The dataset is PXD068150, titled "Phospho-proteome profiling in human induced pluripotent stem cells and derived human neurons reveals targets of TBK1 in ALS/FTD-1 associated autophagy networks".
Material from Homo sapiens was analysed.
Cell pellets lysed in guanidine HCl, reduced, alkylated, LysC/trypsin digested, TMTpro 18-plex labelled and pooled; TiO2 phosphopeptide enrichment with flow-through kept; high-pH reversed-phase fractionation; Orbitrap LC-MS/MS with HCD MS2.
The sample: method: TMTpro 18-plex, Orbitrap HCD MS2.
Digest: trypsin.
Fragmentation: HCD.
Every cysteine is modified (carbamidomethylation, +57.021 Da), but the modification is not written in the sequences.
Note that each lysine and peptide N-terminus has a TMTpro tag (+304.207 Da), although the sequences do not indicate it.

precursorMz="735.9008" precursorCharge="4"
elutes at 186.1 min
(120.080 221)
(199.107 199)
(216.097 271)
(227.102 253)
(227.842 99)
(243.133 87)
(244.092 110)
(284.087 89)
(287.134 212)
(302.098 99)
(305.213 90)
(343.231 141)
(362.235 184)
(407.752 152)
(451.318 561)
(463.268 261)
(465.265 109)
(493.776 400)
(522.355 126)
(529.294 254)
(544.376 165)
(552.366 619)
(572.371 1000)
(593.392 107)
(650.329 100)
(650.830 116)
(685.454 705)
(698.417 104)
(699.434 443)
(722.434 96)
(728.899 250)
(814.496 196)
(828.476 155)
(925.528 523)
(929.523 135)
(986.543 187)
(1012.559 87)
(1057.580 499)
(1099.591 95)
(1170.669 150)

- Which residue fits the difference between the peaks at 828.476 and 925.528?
  A residue mass of 97.053, that of proline (P), matches the observed gap of 97.052.

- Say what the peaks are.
  120.080 → immonium F
199.107 → int PE-CO
216.097 → int SQ
227.102 → int PE
243.133 → int LE
244.092 → int DGA
284.087 → int EDG-H2O
287.134 → int SQA
302.098 → int EDG
305.213 → intact tag
362.235 → b_1
451.318 → y_1
463.268 → y_5^2
544.376 → a_3
552.366 → y_2
572.371 → b_3
685.454 → b_4
699.434 → y_3
814.496 → b_5
828.476 → y_4
925.528 → y_5
929.523 → b_6
986.543 → b_7
1012.559 → y_6
1057.580 → b_8
1099.591 → y_7
1170.669 → b_9

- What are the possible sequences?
  GPLLEDGALSQAVSAGASSPEFTK (prob. 99%)

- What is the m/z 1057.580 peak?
  m/z 1057.580 is labelled b_8, which refers to the first 8 residues (GPLLEDGA), charge 1+.

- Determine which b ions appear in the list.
  b1, b3, b4, b5, b6, b7, b8 and b9.

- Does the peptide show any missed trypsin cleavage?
  Count: 0.

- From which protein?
  Protein FAM98A (FAM98A, Q8NCA5), residues 21 to 44.